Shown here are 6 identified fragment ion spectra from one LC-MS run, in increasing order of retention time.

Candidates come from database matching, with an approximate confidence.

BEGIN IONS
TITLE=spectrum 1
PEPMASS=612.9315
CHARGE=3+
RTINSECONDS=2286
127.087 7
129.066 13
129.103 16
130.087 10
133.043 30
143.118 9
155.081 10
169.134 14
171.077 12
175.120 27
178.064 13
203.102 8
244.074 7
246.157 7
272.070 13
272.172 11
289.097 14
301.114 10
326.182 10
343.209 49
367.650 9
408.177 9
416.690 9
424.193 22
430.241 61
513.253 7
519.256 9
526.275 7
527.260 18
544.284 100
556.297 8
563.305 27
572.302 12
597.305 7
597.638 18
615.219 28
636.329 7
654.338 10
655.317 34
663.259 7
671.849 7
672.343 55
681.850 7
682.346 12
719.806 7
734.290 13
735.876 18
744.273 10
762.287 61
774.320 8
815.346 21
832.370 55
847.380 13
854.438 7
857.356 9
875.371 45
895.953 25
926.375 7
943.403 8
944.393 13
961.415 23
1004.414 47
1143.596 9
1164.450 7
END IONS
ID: TTC[+57.0215]HDFLEC[+57.0215]QNSPAR selected as M+1 (90%)
Ions assigned:
* 133.043 = immonium C(cam)
* 175.120 = y_1+
* 203.102 = b_2+
* 246.157 = y_2+
* 289.097 = C[+57.0215]Q internal
* 326.182 = y_3-NH3+
* 343.209 = y_3+
* 408.177 = y_7-NH3++
* 416.690 = y_7++
* 430.241 = y_4+
* 526.275 = y_5-H2O+
* 527.260 = y_5-NH3+
* 544.284 = y_5+
* 615.219 = b_5+
* 654.338 = y_6-H2O+
* 655.317 = y_6-NH3+
* 672.343 = y_6+
* 734.290 = a_6+
* 744.273 = b_6-H2O+
* 762.287 = b_6+
* 815.346 = y_7-NH3+
* 832.370 = y_7+
* 847.380 = a_7+
* 857.356 = b_7-H2O+
* 875.371 = b_7+
* 943.403 = y_8-H2O+
* 944.393 = y_8-NH3+
* 961.415 = y_8+
* 1004.414 = b_8+
* 1164.450 = b_9+

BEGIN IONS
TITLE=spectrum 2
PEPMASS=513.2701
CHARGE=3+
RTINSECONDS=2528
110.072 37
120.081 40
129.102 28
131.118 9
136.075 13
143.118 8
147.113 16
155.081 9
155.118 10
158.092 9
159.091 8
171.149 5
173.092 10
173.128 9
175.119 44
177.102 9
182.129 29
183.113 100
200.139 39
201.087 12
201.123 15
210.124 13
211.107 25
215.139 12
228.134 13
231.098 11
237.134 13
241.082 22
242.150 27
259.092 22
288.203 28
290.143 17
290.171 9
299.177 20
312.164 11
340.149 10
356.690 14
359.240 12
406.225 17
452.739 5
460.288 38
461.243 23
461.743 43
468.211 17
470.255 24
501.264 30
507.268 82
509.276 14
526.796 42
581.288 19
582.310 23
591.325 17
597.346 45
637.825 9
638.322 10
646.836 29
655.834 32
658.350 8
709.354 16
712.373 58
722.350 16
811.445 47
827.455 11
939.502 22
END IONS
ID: QVEELQVN[+0.9840]HTALR (99%)
Ions assigned:
* 110.072 = immonium H
* 155.081 = TA-H2O internal
* 158.092 = y_1-NH3+
* 173.092 = TA internal
* 175.119 = y_1+
* 200.139 = a_2+
* 210.124 = b_2-H2O+
* 211.107 = b_2-NH3+
* 228.134 = b_2+
* 231.098 = EE-CO internal
* 241.082 = EE-H2O internal
* 242.150 = LQ internal
* 259.092 = EE internal
* 288.203 = y_2+
* 290.171 = y_5-H2O++
* 299.177 = y_5++
* 340.149 = b_3-NH3+
* 356.690 = y_6++
* 359.240 = y_3+
* 406.225 = y_7++
* 460.288 = y_4+
* 461.743 = y_8-NH3++
* 468.211 = b_4-H2O+
* 470.255 = y_8++
* 507.268 = precursor-H2O+++
* 526.796 = y_9++
* 581.288 = b_5-H2O+
* 582.310 = y_10-H2O++
* 597.346 = y_5+
* 646.836 = y_11-H2O++
* 655.834 = y_11++
* 709.354 = b_6-H2O+
* 712.373 = y_6+
* 811.445 = y_7+
* 939.502 = y_8+

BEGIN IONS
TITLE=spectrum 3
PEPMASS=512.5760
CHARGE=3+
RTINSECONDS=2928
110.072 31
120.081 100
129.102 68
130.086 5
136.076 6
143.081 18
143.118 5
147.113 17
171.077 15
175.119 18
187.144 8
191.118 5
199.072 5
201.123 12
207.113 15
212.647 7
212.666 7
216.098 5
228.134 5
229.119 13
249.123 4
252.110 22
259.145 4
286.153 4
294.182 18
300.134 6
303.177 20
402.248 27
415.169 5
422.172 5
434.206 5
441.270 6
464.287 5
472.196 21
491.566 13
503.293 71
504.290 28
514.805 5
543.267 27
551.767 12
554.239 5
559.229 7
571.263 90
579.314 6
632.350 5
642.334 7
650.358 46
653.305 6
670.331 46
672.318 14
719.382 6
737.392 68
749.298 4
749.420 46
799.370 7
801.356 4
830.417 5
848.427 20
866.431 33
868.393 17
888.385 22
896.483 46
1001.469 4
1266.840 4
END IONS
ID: [+42.0106]-HNYGVGESFTVQR (90%)
Ions assigned:
* 110.072 = immonium H
* 120.081 = immonium F
* 136.076 = immonium Y
* 175.119 = y_1+
* 286.153 = y_2-NH3+
* 303.177 = y_2+
* 402.248 = y_3+
* 434.206 = NYGV internal
* 503.293 = y_4+
* 559.229 = b_10-NH3++
* 632.350 = y_5-H2O+
* 650.358 = y_5+
* 719.382 = y_6-H2O+
* 737.392 = y_6+
* 848.427 = y_7-H2O+
* 866.431 = y_7+

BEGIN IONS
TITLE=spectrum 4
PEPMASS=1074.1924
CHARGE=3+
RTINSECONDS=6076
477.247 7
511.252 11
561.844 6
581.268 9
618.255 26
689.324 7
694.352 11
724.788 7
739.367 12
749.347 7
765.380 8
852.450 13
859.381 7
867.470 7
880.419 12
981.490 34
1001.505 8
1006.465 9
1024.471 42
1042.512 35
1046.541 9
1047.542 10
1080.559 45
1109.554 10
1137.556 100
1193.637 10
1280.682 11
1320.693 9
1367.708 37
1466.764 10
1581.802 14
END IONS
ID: LSHNELADSGIPGNSFN[+0.9840]VSSLVELDLSYNK (90%); alternatively LSHNELADSGIPGN[+0.9840]SFNVSSLVELDLSYNK (5%)
The fragments leave the site open.
Ions assigned, taking the likeliest candidate:
* 511.252 = y_4+
* 581.268 = b_5+
* 618.255 = PGNSFN[+0.9840] internal
* 694.352 = b_6+
* 739.367 = y_6+
* 852.450 = y_7+
* 880.419 = b_8+
* 981.490 = y_8+
* 1006.465 = b_10-H2O+
* 1024.471 = b_10+
* 1042.512 = y_19++
* 1080.559 = y_9+
* 1109.554 = a_11+
* 1137.556 = b_11+
* 1193.637 = y_10+
* 1280.682 = y_11+
* 1367.708 = y_12+
* 1466.764 = y_13+
* 1581.802 = y_14+

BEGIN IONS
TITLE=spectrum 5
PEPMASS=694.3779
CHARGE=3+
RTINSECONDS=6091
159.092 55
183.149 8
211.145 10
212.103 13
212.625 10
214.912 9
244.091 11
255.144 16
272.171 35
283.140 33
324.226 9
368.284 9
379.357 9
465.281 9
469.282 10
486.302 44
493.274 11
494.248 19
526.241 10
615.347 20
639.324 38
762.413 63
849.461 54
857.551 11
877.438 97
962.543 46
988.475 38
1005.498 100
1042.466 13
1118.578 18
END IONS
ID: IGWPNAPILIQDFETLPR selected as M+1 (90%)
Ions assigned:
* 159.092 = immonium W
* 183.149 = PI-CO internal
* 211.145 = PI internal
* 212.103 = PN internal
* 244.091 = QD internal
* 255.144 = y_2-NH3+
* 272.171 = y_2+
* 283.140 = PNA internal
* 324.226 = PIL internal
* 486.302 = y_4+
* 493.274 = PNAPI internal
* 494.248 = y_8-H2O++
* 615.347 = y_5+
* 639.324 = b_6+
* 762.413 = y_6+
* 849.461 = b_8+
* 877.438 = y_7+
* 962.543 = b_9+
* 988.475 = y_8-NH3+
* 1005.498 = y_8+
* 1118.578 = y_9+

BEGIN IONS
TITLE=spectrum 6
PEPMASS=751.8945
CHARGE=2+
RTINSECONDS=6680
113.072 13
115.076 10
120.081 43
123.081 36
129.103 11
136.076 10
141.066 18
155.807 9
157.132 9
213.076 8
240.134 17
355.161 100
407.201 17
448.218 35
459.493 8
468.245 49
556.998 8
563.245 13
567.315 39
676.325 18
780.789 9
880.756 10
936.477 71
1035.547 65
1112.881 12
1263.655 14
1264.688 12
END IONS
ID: [+43.0058]-PVDIVFLLDGSER (99%)
Ions assigned:
* 113.072 = a_1+
* 120.081 = immonium F
* 141.066 = b_1+
* 240.134 = b_2+
* 355.161 = b_3+
* 448.218 = y_4+
* 468.245 = b_4+
* 563.245 = y_5+
* 567.315 = b_5+
* 676.325 = y_6+
* 936.477 = y_8+
* 1035.547 = y_9+
* 1263.655 = y_11+

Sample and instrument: Source species: Homo sapiens. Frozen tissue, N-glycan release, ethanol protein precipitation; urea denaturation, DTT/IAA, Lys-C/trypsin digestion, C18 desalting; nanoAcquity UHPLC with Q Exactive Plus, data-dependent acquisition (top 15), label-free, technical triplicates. Conditions of this sample: material: lung tissue; clinical group: adjacent non-malignant lung tissue; method: nanoLC-MS/MS, Q Exactive Plus, data-dependent, label-free. Enzyme used for proteolysis: trypsin. Fragmentation: HCD.